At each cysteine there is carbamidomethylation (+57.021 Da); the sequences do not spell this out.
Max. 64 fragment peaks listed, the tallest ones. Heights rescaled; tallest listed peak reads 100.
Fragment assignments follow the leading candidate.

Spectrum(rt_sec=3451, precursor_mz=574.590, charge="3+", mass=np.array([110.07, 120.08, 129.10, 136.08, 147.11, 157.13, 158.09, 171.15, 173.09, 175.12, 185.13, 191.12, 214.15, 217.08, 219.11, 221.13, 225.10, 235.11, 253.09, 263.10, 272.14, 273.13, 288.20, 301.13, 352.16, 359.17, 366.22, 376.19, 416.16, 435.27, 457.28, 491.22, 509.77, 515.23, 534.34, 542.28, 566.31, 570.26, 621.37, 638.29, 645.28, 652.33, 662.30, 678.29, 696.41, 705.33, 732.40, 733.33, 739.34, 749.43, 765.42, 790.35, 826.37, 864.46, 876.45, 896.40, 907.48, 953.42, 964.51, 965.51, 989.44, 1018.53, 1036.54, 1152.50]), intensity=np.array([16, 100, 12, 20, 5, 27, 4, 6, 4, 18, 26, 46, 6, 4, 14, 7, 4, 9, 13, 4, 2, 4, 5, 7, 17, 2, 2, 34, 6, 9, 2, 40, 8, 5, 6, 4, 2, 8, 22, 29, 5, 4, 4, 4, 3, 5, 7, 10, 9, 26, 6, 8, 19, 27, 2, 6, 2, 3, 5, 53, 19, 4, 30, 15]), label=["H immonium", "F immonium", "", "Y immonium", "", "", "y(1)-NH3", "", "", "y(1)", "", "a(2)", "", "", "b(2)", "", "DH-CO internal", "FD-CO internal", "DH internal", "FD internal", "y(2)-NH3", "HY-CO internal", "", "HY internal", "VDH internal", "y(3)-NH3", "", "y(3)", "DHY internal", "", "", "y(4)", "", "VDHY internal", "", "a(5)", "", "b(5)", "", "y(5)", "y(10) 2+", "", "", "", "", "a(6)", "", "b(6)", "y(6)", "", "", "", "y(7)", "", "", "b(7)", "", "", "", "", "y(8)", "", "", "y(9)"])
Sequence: AFVDHYYSTFDSNR, confident
Modifications: none | Elemental formula: C78H104N20O25 | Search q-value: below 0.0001 | Neutral mass: 1720.748 Da | Order not shown by the fragments: A1-F2, V3-D4, S12-N13

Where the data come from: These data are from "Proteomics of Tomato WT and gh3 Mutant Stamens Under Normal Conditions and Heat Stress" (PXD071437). Taxonomy: Solanum lycopersicum. The sample: strain: Micro-Tom; material: stamens from 10 mm floral buds. The protease used was trypsin. The data come from Q Exactive.